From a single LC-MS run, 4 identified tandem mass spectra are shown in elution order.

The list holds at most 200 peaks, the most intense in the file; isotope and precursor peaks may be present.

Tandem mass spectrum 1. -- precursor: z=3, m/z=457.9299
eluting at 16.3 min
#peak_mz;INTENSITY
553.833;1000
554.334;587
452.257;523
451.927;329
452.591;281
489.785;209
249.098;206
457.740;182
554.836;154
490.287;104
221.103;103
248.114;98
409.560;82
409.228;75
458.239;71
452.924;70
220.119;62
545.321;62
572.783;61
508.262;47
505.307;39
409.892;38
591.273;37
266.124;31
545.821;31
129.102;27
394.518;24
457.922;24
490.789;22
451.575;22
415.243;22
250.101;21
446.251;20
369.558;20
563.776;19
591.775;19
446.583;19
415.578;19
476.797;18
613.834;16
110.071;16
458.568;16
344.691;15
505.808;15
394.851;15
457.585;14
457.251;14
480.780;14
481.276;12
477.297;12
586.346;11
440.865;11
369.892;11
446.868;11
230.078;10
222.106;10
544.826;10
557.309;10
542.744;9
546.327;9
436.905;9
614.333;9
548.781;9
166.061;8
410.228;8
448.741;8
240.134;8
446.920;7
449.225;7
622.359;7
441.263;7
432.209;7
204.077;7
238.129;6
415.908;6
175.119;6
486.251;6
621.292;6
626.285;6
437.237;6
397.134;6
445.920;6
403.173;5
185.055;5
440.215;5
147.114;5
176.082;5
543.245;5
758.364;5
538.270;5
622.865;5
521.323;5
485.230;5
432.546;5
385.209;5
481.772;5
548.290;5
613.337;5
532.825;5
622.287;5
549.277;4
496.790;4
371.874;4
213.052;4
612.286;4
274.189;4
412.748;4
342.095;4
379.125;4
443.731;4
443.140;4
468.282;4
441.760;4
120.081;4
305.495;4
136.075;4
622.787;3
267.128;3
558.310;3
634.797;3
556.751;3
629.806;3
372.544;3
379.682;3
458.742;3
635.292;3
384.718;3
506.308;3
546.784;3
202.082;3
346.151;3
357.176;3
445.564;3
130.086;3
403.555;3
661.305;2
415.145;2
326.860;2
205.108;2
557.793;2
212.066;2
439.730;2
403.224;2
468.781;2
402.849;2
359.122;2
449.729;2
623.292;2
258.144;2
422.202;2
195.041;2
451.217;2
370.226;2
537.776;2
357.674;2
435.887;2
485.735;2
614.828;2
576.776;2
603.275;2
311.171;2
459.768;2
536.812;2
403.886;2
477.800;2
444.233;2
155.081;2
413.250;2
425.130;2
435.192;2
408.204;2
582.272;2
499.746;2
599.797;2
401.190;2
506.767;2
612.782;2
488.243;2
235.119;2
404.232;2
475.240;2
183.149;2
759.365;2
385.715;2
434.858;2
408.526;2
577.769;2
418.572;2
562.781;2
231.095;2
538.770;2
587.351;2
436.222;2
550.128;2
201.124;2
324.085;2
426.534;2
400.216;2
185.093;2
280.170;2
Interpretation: QHPGPLRPWRK
Confidence: 0.90
PTMs: none | Calculated mass: 1370.7684 Da | Matched intensity: 67% | Residues the ladder does not order: P5-R7, P8-R10
Annotation: Imm-H = 110.07, y1-H2O+ = 129.10, y1-NH3+ = 130.09, y1+ = 147.11, int PG = 155.08, int HP = 235.12, a2+ = 238.13, b2-H2O+ = 248.11, b2-NH3+ = 249.10, b2-NH3+ isotope = 250.10, b2+ = 266.12, b2+ isotope = 267.13, b3-NH3+ = 346.15, y9+++ = 369.56, y9+++ isotope = 369.89, y9+++ 2nd isotope = 370.23, b7-H2O++ = 384.72, b7-NH3++ = 385.21, b4-NH3+ = 403.17, y10+++ = 415.24, y10+++ isotope = 415.58, parent-H2O+++ = 451.93, parent-NH3+++ = 452.26, parent-NH3+++ isotope = 452.59, parent-NH3+++ 2nd isotope = 452.92, y7-NH3++ = 468.28, y7-NH3++ isotope = 468.78, y7++ = 476.80, y7++ isotope = 477.30, y7++ 2nd isotope = 477.80, y8-NH3++ = 496.79, y8++ = 505.31, y8++ isotope = 505.81, y8++ 2nd isotope = 506.31, int PGPLR = 521.32, y9-NH3++ = 545.32, y9-NH3++ isotope = 545.82, y9-NH3++ 2nd isotope = 546.33, y9++ = 553.83, y9++ isotope = 554.33, y9++ 2nd isotope = 554.84, y4+ = 586.35, y4+ isotope = 587.35, b10++ = 613.34, y10++ = 622.36, y10++ isotope = 622.87

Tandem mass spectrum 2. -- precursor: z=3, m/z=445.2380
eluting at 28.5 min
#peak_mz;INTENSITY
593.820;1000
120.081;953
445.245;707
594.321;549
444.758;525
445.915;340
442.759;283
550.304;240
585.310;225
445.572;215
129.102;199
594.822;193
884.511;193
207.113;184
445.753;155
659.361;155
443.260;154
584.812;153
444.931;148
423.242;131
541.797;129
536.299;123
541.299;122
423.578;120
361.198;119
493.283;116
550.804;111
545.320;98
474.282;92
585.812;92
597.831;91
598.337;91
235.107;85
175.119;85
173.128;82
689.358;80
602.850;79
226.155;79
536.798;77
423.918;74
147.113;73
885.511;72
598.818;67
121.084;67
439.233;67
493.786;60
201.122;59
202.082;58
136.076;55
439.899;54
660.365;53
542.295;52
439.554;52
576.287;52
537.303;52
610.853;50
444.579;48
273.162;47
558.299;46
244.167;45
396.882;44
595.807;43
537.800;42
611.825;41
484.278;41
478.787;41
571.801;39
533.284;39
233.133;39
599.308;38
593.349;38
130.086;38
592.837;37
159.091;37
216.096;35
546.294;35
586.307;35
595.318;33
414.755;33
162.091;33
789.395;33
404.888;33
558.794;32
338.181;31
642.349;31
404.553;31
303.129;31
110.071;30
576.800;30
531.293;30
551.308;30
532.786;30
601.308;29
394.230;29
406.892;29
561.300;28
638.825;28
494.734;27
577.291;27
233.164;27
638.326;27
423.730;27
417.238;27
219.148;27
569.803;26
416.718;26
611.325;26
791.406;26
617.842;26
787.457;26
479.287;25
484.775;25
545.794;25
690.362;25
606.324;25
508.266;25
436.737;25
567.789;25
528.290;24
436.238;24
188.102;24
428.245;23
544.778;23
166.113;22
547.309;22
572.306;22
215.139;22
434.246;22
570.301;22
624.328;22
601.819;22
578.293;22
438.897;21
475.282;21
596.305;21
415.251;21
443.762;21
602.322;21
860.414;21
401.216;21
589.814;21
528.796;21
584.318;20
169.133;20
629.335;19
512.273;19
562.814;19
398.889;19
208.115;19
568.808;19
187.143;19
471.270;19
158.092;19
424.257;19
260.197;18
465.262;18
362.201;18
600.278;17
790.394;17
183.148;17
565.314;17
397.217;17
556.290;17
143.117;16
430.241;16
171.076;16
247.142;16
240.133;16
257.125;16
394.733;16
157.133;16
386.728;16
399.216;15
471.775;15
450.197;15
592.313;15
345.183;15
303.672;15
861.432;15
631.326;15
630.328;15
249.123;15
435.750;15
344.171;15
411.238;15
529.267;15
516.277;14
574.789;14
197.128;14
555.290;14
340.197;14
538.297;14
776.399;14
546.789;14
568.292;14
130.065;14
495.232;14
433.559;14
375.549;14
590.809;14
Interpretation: FSNTPKNALWR
Confidence: 0.99
PTMs: none | Calculated mass: 1332.6939 Da | Matched intensity: 49% | Residues the ladder does not order: none
Annotation: Imm-F = 120.08, Imm-F isotope = 121.08, y1-NH3+ = 158.09, Imm-W = 159.09, y1+ = 175.12, int NT-CO = 188.10, int SN = 202.08, a2+ = 207.11, a2+ isotope = 208.12, int NT = 216.10, int PK = 226.16, b2+ = 235.11, y4++ = 273.16, int SNT = 303.13, int PKN = 340.20, y2-NH3+ = 344.17, y2+ = 361.20, y2+ isotope = 362.20, y6++ = 394.23, y6++ isotope = 394.73, int PKNA = 411.24, y7-NH3++ = 434.25, parent-H2O+++ = 439.23, y7++ = 442.76, y7++ isotope = 443.26, y7++ 2nd isotope = 443.76, b4+ = 450.20, y3+ = 474.28, y3+ isotope = 475.28, y8-H2O++ = 484.28, y8-H2O++ isotope = 484.78, y8++ = 493.28, y8++ isotope = 493.79, y4-NH3+ = 528.29, y9-H2O++ = 541.30, y9-NH3++ = 541.80, y9-NH3++ isotope = 542.30, y4+ = 545.32, y9++ = 550.30, y9++ isotope = 550.80, y9++ 2nd isotope = 551.31, y10-H2O++ = 584.81, y10-NH3++ = 585.31, y10-NH3++ isotope = 585.81, y10++ = 593.82, y10++ isotope = 594.32, y10++ 2nd isotope = 594.82, y5+ = 659.36, y5+ isotope = 660.37, y6+ = 787.46, b7+ = 789.40, b7+ isotope = 790.39, y7+ = 884.51, y7+ isotope = 885.51

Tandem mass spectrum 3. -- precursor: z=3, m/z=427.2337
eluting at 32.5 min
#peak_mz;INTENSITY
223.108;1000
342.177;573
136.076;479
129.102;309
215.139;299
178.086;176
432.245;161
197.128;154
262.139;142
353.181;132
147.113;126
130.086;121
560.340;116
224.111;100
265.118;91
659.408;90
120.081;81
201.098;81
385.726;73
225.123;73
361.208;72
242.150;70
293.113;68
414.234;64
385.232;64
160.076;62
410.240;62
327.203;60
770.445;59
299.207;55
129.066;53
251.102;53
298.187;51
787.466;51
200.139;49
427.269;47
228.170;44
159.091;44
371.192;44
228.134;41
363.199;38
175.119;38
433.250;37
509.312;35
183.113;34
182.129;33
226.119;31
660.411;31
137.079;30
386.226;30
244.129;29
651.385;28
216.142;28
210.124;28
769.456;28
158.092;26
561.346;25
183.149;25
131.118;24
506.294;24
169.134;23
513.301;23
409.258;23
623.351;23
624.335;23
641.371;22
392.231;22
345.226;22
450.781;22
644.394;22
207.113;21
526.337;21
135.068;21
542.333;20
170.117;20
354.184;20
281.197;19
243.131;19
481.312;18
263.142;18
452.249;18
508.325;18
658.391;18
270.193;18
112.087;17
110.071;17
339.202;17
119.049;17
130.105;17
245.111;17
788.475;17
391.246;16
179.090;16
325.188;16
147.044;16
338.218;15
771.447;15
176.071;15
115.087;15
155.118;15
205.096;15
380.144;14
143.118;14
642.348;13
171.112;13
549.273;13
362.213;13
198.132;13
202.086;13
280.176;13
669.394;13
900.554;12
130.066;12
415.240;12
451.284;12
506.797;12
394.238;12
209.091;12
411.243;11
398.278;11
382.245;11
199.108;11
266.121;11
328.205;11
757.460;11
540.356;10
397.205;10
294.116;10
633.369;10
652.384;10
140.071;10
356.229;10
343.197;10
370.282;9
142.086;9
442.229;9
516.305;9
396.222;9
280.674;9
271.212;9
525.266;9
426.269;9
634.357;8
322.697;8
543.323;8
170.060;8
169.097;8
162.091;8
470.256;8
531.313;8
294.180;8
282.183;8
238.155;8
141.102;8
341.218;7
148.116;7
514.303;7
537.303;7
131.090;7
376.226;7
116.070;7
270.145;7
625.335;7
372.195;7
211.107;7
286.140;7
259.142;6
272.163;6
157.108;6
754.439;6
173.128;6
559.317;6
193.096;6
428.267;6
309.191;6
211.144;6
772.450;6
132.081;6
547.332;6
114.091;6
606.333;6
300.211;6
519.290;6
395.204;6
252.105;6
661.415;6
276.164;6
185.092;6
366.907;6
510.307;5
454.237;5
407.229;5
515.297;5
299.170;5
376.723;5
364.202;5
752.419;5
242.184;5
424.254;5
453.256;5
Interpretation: SYEIQVKAVDK
Confidence: 0.99
PTMs: none | Calculated mass: 1278.6820 Da | Matched intensity: 57% | Residues the ladder does not order: S1-Y2
Annotation: y1-H2O+ = 129.10, y1-NH3+ = 130.09, y1-H2O+ isotope = 130.11, y1-NH3+ isotope = 131.09, Imm-Y = 136.08, Imm-Y isotope = 137.08, int AV-CO = 143.12, y1+ = 147.11, y1+ isotope = 148.12, int AV = 171.11, int KA = 200.14, a2+ = 223.11, a2+ isotope = 224.11, int QV = 228.13, int VK = 228.17, int IQ = 242.15, y2-H2O+ = 244.13, y2-NH3+ = 245.11, b2+ = 251.10, b2+ isotope = 252.11, y2+ = 262.14, y2+ isotope = 263.14, int YE-CO = 265.12, int YE-CO isotope = 266.12, y5-NH3++ = 272.16, y5++ = 280.67, int AVD = 286.14, int YE = 293.11, int YE isotope = 294.12, int VKA = 299.21, int VKA isotope = 300.21, int IQV = 341.22, y3-H2O+ = 343.20, int EIQ-H2O = 353.18, int EIQ-H2O isotope = 354.18, int QVK = 356.23, y3+ = 361.21, y3+ isotope = 362.21, int EIQ = 371.19, int EIQ isotope = 372.20, b3+ = 380.14, y7-H2O++ = 385.23, y7-NH3++ = 385.73, y7-NH3++ isotope = 386.23, y7++ = 394.24, int VKAV = 398.28, y4-H2O+ = 414.23, y4-H2O+ isotope = 415.24, int QVKA = 427.27, y4+ = 432.25, y4+ isotope = 433.25, y8++ = 450.78, y8++ isotope = 451.28, y9-H2O++ = 506.29, y9-H2O++ isotope = 506.80, y9++ = 515.30, y5-H2O+ = 542.33, y5+ = 560.34, y5+ isotope = 561.35, y6+ = 659.41, y6+ isotope = 660.41, y6+ 2nd isotope = 661.42, y7-H2O+ = 769.46, y7-NH3+ = 770.45, y7-NH3+ isotope = 771.45, y7-NH3+ 2nd isotope = 772.45, y7+ = 787.47, y7+ isotope = 788.48, y8+ = 900.55

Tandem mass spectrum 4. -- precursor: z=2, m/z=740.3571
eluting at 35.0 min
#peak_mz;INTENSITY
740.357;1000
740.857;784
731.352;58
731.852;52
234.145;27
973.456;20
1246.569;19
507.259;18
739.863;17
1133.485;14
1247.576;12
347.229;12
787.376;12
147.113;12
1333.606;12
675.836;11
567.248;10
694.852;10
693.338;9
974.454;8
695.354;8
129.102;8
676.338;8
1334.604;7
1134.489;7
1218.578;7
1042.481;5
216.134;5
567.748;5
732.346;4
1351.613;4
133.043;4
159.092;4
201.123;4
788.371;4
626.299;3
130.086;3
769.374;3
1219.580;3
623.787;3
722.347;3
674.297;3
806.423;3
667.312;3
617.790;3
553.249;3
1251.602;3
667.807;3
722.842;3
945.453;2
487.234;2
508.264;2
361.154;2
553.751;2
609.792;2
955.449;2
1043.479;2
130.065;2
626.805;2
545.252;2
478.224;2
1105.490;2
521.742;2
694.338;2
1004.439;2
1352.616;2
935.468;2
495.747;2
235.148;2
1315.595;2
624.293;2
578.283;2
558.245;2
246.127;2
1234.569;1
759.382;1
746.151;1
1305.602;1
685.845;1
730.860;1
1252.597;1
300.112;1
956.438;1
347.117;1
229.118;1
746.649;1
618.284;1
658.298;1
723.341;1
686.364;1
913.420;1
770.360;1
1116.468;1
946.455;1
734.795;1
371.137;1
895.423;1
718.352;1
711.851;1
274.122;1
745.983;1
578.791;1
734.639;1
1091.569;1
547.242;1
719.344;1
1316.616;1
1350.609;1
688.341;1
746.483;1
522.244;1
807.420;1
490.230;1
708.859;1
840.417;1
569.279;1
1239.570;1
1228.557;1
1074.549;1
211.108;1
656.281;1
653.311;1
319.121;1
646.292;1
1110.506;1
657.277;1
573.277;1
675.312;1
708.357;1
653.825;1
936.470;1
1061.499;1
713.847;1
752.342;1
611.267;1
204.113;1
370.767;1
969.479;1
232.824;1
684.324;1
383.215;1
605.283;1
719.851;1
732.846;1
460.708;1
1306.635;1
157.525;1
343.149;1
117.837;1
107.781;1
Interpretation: EVC(cam)RELWC(cam)LSK
Confidence: 0.99
PTMs: carbamidomethylation on C3 and carbamidomethylation on C8 | Calculated mass: 1478.7010 Da | Matched intensity: 94% | Residues the ladder does not order: none
Annotation: y1-H2O+ = 129.10, y1-NH3+ = 130.09, Imm-C(cam) = 133.04, y1+ = 147.11, Imm-W = 159.09, a2+ = 201.12, b2-H2O+ = 211.11, y2-H2O+ = 216.13, b2+ = 229.12, y2+ = 234.15, y2+ isotope = 235.15, int C(cam)L-CO = 246.13, int C(cam)L = 274.12, int WC(cam)-CO = 319.12, int WC(cam) = 347.12, y3+ = 347.23, a3+ = 361.15, b3-H2O+ = 371.14, b7-H2O++ = 478.22, b7++ = 487.23, y4-NH3+ = 490.23, y4+ = 507.26, y4+ isotope = 508.26, b4+ = 545.25, b8-H2O++ = 558.25, b8++ = 567.25, b8++ isotope = 567.75, y9-NH3++ = 617.79, b9++ = 623.79, b9++ isotope = 624.29, y9++ = 626.30, y9++ isotope = 626.81, b5-H2O+ = 656.28, b10-H2O++ = 658.30, b10++ = 667.31, b5+ = 674.30, y10++ = 675.84, y10++ isotope = 676.34, y5+ = 693.34, y5+ isotope = 694.34, parent-H2O++ = 731.35, parent-H2O++ isotope = 731.85, parent++ = 740.36, parent++ isotope = 740.86, a6+ = 759.38, b6-H2O+ = 769.37, b6+ = 787.38, y6+ = 806.42, y6+ isotope = 807.42, y7+ = 935.47, y7+ isotope = 936.47, b7-H2O+ = 955.45, b7-NH3+ = 956.44, b7+ = 973.46, b7+ isotope = 974.45, y8-NH3+ = 1074.55, y8+ = 1091.57, a8+ = 1105.49, b8-NH3+ = 1116.47, b8+ = 1133.49, b8+ isotope = 1134.49, a9+ = 1218.58, a9+ isotope = 1219.58, b9-H2O+ = 1228.56, y9-NH3+ = 1234.57, b9+ = 1246.57, b9+ isotope = 1247.58, y9+ = 1251.60, y9+ isotope = 1252.60, a10+ = 1305.60, b10-H2O+ = 1315.60, b10+ = 1333.61, b10+ isotope = 1334.60

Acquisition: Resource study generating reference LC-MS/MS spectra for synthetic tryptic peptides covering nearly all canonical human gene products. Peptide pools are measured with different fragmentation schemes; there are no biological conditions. Conditions of this sample: run type: standard. Ion dissociation was performed by HCD. The peptides are synthetic standards.